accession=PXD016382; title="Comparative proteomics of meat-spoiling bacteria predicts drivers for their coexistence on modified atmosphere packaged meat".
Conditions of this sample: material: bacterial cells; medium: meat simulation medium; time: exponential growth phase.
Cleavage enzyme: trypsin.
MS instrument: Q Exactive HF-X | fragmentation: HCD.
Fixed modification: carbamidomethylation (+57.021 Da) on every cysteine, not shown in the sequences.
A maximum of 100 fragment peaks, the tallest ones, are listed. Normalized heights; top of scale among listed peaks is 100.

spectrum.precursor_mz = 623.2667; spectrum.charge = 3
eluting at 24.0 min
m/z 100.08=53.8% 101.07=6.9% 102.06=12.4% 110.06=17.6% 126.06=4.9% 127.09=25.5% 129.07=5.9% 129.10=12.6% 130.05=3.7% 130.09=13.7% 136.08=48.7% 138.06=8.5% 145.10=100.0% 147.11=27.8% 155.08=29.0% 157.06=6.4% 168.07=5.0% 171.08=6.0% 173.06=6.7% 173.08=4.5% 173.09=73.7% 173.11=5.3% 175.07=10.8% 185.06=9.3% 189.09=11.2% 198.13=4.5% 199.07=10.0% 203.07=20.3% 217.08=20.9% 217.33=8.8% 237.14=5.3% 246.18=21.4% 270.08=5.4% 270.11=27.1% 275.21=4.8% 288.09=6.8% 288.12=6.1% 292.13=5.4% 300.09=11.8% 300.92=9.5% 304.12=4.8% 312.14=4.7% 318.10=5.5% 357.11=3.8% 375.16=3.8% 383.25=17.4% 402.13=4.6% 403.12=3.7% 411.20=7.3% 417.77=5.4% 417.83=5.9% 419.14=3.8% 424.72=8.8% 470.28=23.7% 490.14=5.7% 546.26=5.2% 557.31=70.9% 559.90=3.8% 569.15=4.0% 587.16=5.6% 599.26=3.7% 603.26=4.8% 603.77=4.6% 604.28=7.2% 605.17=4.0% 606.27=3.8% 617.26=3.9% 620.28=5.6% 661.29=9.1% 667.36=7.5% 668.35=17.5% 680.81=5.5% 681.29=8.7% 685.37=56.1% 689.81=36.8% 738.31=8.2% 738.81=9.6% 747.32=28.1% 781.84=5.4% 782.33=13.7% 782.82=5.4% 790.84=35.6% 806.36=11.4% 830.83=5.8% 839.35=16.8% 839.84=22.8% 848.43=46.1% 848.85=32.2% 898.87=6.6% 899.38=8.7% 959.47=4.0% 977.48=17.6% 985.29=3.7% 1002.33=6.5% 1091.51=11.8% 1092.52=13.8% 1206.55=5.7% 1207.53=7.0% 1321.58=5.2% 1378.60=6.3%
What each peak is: 101.07 (Q immonium), 102.06 (E immonium), 129.10 (y1-H2O), 130.09 (y1-NH3), 136.08 (Y immonium), 145.10 (a2), 147.11 (y1), 155.08 (b2-H2O), 157.06 (internal SS-H2O), 173.06 (internal DG), 173.09 (b2), 175.07 (internal SS), 185.06 (internal DS-H2O), 189.09 (internal TD-CO), 199.07 (internal TD-H2O), 203.07 (internal DS), 217.08 (internal TD), 237.14 (internal HV), 246.18 (y2), 270.11 (b3-H2O), 288.09 (internal DGN[Deamidated]), 288.12 (b3), 292.13 (internal YQ), 300.09 (internal DSD-H2O), 304.12 (internal TDS), 312.14 (internal SSH), 318.10 (internal DSD), 375.16 (b4), 383.25 (y3), 402.13 (internal GN[Deamidated]DN), 403.12 (internal DGN[Deamidated]D), 411.20 (internal SSHV), 419.14 (internal TDSD), 424.72 (y7^2), 470.28 (y4), 546.26 (y9^2), 557.31 (y5), 603.77 (y10^2), 617.26 (precursor-H2O^3), 661.29 (y11^2), 667.36 (y6-H2O), 668.35 (y6-NH3), 680.81 (y12-H2O^2), 681.29 (y12-NH3^2), 685.37 (y6), 689.81 (y12^2), 738.31 (y13-H2O^2), 738.81 (y13-NH3^2), 747.32 (y13^2), 781.84 (y14-H2O^2), 782.33 (y14-NH3^2), 790.84 (y14^2), 839.35 (y15-H2O^2), 839.84 (y15-NH3^2), 898.87 (y16^2), 959.47 (y8-H2O), 977.48 (y8), 1002.33 (b10-H2O), 1091.51 (y9), 1092.52 (y9 iso1), 1206.55 (y10), 1321.58 (y11), 1378.60 (y12)
Sequence: ATDSDGN[Deamidated]DNEYQSSHVK
Match confidence: 0.90
Competing matches: ATDSDGNDN[Deamidated]EYQSSHVK (0.05)
Modifications: deamidation on N7 | Chemical formula: C74H110N22O35 | Calculated monoisotopic mass: 1866.7504 Da | Matched intensity: 74% | Backbone bonds with an ion: 16 of 16 | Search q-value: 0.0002 | Source protein: YopX protein domain-containing protein (RAK27_17645, A0AAW9KEC1) | Organism: Carnobacterium maltaromaticum | Measured neutral mass: 1866.778 Da